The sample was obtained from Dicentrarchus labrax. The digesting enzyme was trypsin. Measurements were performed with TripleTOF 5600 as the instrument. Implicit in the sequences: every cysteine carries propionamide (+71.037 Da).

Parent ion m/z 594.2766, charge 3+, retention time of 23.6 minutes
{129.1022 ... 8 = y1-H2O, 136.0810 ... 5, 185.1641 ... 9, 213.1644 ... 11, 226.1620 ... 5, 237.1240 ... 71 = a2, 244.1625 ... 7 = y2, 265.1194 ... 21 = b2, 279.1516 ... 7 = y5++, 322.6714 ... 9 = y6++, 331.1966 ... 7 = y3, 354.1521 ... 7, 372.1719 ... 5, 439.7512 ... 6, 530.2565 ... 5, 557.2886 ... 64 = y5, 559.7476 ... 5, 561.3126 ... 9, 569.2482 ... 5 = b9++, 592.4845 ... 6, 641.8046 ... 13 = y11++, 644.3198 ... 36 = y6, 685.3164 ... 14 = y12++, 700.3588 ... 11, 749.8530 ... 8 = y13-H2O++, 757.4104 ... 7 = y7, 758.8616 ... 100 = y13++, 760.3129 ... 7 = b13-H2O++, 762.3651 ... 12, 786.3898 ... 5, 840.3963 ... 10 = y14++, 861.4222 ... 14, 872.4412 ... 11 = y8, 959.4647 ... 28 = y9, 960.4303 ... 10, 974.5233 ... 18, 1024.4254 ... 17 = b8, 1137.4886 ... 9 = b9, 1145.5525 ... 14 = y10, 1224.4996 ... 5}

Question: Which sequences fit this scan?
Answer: TYFSHWSDLSPESPK
Estimated confidence: 0.99

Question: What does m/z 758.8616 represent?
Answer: The ion observed at m/z 758.8616 is y13++. It represents the last 13 residues (FSHWSDLSPESPK), charge 2+.

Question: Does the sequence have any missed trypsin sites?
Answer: No.